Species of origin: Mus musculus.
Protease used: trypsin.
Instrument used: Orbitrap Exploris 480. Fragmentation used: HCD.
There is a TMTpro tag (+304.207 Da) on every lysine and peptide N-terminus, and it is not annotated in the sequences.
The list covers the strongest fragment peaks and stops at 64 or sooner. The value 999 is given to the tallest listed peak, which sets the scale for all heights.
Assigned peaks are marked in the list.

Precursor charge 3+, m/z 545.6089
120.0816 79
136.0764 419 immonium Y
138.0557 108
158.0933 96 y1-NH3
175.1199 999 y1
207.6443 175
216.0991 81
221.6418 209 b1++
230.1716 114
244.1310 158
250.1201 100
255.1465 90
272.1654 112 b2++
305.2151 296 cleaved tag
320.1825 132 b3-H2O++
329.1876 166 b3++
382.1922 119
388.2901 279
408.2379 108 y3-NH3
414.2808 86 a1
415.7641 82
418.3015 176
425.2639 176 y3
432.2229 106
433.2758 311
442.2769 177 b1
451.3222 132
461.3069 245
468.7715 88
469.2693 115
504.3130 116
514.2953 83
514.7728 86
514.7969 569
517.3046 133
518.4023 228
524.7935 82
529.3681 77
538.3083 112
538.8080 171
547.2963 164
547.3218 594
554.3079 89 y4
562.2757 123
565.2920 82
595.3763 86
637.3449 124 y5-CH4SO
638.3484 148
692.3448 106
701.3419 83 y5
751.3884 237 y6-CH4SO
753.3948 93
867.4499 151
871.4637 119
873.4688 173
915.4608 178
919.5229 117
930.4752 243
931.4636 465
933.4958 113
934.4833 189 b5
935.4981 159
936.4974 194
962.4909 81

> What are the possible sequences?
  HTNYNM[+15.9949]EHIR - 99%